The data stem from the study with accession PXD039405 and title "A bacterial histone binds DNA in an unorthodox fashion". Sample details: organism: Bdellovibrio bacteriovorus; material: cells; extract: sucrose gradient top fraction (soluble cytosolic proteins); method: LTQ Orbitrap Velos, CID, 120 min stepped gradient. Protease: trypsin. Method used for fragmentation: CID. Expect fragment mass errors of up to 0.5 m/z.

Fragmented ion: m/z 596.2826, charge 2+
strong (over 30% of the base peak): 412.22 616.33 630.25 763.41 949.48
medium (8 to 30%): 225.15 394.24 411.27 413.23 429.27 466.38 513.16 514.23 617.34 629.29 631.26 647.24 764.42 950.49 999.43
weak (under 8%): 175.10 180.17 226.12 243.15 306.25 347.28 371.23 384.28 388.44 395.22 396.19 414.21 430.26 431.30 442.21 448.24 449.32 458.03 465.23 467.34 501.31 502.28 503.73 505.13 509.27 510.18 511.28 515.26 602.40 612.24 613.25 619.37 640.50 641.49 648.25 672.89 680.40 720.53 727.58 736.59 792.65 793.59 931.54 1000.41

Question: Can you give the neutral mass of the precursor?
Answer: 1190.551 Da, found by subtracting 1.00728 from the m/z and multiplying the difference by 2.

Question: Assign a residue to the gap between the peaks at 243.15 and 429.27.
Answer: gap=186.12; residue=tryptophan (W); residue mass=186.08

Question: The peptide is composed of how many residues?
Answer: Residue count: 10.

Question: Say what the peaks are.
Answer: 175.10 [y1], 225.15 [b2-H2O], 243.15 [b2], 347.28 [y3], 411.27 [b3-H2O], 412.22 [b3-NH3], 413.23 [b3-NH3 13C], 429.27 [b3], 448.24 [y4], 449.32 [y4 13C], 466.38 [y8-H2O++], 616.33 [y6], 617.34 [y6 13C], 619.37 [a5], 629.29 [b5-H2O], 630.25 [b5-NH3], 631.26 [b5-NH3 13C], 647.24 [b5], 648.25 [b5 13C], 763.41 [y7], 764.42 [y7 13C], 931.54 [y8-H2O], 949.48 [y8], 950.49 [y8 13C], 999.43 [b9-H2O]

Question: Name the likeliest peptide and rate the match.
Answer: QNWFAPTGDR (secure, 99%)

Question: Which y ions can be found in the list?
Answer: y1, y3, y4, y6, y7 and y8.

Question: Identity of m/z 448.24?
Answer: Ion y4 is the peak at m/z 448.24: the last 4 residues (TGDR), charge 1+.

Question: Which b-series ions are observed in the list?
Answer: b2, b3 and b5.

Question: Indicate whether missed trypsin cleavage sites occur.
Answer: Missed sites: 0.